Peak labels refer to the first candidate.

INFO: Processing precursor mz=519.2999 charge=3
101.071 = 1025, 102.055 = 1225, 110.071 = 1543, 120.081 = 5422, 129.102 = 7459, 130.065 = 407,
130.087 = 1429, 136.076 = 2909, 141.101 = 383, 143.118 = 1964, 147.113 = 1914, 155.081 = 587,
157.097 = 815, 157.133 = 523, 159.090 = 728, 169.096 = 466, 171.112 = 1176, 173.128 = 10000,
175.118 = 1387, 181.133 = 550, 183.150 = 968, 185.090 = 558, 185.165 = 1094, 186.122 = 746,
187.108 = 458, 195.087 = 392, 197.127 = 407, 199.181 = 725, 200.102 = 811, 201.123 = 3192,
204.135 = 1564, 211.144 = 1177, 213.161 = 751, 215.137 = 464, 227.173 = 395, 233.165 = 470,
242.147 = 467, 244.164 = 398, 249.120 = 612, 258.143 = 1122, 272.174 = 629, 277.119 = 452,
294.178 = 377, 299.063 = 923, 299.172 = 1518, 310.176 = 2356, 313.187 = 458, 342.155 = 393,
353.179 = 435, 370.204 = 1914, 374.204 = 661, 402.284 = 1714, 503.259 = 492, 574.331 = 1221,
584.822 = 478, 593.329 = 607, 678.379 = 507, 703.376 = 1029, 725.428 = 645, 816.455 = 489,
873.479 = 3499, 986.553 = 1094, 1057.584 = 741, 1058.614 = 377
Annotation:
173.128 a2
129.102 y1-H2O
873.479 y8
201.123 b2
147.113 y1
370.204 int. GIQA
402.284 y3
299.172 int. GIQ
130.087 y1-NH3
102.055 imm E
574.331 y5
258.143 b3
986.553 y9
703.376 y6
101.071 imm Q
1057.584 y10
593.329 y11++
678.379 y13++
816.455 y7
584.822 y11-NH3++
313.187 int. IQA
Suggested sequence: SLGIQAIGLEGDVRK, 0.99
Modifications: none
Calculated mass: 1554.8730 Da
Precursor error: +3.2 ppm
Intensity explained: 52%
Bonds covered: 11 of 14

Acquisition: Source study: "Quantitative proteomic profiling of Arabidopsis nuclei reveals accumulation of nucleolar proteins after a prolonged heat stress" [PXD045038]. Origin (species): Arabidopsis thaliana. The study asks how heat stress changes the nuclear proteome of Arabidopsis seedlings. Nuclei were isolated from 15-day-old Col-0 seedlings at 22 °C, after 37 °C for 4 h or 24 h, and after 24 h recovery at 22 °C, with three biological replicates each, and analysed by label-free quantification. Digestion: trypsin. Measurements were performed with Q Exactive Plus as the instrument.